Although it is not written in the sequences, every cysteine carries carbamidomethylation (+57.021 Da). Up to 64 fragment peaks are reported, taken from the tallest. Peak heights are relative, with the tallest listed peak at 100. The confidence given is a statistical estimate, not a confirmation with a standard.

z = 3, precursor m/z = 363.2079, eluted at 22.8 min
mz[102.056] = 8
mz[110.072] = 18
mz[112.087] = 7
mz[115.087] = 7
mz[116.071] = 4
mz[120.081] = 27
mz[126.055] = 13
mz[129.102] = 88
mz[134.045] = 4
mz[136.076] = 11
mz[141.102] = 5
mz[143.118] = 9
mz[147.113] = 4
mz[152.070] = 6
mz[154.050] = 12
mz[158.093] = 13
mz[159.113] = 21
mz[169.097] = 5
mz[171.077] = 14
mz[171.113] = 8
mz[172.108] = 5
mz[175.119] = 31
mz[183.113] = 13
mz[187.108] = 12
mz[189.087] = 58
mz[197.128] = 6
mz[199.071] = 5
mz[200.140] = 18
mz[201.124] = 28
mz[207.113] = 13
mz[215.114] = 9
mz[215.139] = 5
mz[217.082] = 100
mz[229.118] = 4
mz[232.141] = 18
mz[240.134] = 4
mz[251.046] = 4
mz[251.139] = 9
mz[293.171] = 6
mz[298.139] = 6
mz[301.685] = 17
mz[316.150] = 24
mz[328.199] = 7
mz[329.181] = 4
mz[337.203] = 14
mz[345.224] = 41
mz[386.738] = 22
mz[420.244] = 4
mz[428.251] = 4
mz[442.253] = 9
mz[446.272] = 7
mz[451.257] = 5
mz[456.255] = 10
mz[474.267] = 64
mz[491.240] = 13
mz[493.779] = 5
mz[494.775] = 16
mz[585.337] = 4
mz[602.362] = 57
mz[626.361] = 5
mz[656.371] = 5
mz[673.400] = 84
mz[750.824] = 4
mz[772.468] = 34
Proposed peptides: {"VSEVAKELGR": "99%"}
Theoretical neutral mass: 1086.6033 Da
Precursor mass error: -1.3 ppm
Share of listed intensity explained: 72%
Cleavages seen: 9 of 9
Explained peaks:
102.056 Imm-E
112.087 Imm-R-NH3
143.118 int VA-CO
158.093 y1-NH3
159.113 a2
169.097 b2-H2O
171.113 int VA
175.119 y1
187.108 b2
189.087 int SE-CO
199.071 int SE-H2O
200.140 int AK
201.124 int EV-CO
215.114 y2-NH3
217.082 int SE
229.118 int EV
232.141 y2
293.171 y5-NH3^2
298.139 b3-H2O
301.685 y5^2
316.150 b3
328.199 y3-NH3
329.181 int AKE
337.203 y6^2
345.224 y3
386.738 y7^2
428.251 int EVAK
442.253 y8-H2O^2
451.257 y8^2
456.255 y4-H2O
474.267 y4
494.775 y9^2
585.337 y5-NH3
602.362 y5
656.371 y6-NH3
673.400 y6
772.468 y7

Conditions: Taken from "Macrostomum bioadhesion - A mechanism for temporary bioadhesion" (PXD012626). The sample originates from Macrostomum lignano. Sample details: strain: DV1. Enzyme: trypsin. Spectra were acquired by HCD fragmentation; the instrument was Q Exactive.